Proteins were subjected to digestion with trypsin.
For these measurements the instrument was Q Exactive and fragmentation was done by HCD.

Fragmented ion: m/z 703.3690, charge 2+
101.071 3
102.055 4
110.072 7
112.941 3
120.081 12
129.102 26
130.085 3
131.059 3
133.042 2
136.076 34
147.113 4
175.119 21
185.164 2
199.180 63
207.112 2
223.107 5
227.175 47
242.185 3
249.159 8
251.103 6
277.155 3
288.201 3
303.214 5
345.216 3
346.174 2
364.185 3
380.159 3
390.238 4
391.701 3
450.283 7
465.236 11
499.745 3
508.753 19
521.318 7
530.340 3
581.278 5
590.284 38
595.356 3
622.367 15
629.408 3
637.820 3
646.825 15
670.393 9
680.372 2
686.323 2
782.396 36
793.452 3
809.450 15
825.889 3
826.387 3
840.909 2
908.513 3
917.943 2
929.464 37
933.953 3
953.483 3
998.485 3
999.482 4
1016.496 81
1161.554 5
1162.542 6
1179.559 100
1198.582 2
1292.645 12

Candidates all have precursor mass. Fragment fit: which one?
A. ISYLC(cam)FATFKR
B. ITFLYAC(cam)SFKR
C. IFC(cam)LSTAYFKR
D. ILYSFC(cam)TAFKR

D

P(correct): 99%
Identified fragments: imm F at 120.081 | imm C(cam) at 133.042 | imm Y at 136.076 | y(1) at 175.119 | a(2) at 199.180 | internal YS-28 at 223.107 | b(2) at 227.175 | internal LY-28 at 249.159 | internal YS at 251.103 | internal LY at 277.155 | y(2) at 303.214 | internal LYS-18 at 346.174 | internal LYS at 364.185 | b(3) at 390.238 | y(6)(2+) at 391.701 | y(3) at 450.283 | y(7)(2+) at 465.236 | y(8)-18(2+) at 499.745 | y(8)(2+) at 508.753 | y(4) at 521.318 | y(9)-18(2+) at 581.278 | y(9)(2+) at 590.284 | y(5) at 622.367 | y(10)-18(2+) at 637.820 | y(10)(2+) at 646.825 | y(6) at 782.396 | y(7) at 929.464 | y(8)-18 at 998.485 | y(8) at 1016.496 | y(9)-18 at 1161.554 | y(9)-17 at 1162.542 | y(9) at 1179.559 | y(10) at 1292.645